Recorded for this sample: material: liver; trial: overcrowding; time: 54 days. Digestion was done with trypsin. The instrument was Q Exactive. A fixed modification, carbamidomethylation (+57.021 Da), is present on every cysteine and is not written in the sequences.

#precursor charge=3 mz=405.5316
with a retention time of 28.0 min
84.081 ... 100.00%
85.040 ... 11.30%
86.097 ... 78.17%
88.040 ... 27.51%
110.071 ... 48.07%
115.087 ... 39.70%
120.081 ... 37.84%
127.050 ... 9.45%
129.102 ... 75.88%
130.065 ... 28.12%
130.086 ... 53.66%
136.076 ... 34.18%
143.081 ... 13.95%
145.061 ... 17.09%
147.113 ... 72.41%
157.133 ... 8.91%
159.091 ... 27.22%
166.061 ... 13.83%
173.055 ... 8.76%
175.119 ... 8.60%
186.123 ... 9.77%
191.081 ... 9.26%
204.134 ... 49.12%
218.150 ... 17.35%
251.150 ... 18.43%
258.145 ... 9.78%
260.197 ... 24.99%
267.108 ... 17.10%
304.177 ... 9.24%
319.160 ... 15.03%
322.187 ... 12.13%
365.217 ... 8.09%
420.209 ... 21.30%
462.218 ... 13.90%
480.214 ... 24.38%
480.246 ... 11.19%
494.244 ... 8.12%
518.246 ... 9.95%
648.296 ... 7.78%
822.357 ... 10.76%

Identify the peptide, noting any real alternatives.
1) AAIHESWTDGK	99%

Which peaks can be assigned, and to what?
Imm-K-NH3 at 84.08, Imm-L/I at 86.10, Imm-D at 88.04, Imm-H at 110.07, a2 at 115.09, y1-H2O at 129.10, y1-NH3 at 130.09, b2 at 143.08, internal DG-CO at 145.06, y1 at 147.11, Imm-W at 159.09, internal DG at 173.06, y2-H2O at 186.12, y2 at 204.13, internal IH at 251.15, internal HE at 267.11, y3 at 319.16, internal AIH at 322.19, y4 at 420.21, y8++ at 480.21, y7 at 822.36

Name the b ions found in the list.
b2.

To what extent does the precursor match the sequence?
With a calculated m/z of 405.5315, the error comes to +0.2 ppm.

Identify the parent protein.
Actinin alpha 4 (ACTN4, A0A671W9K9), residues 478 to 488.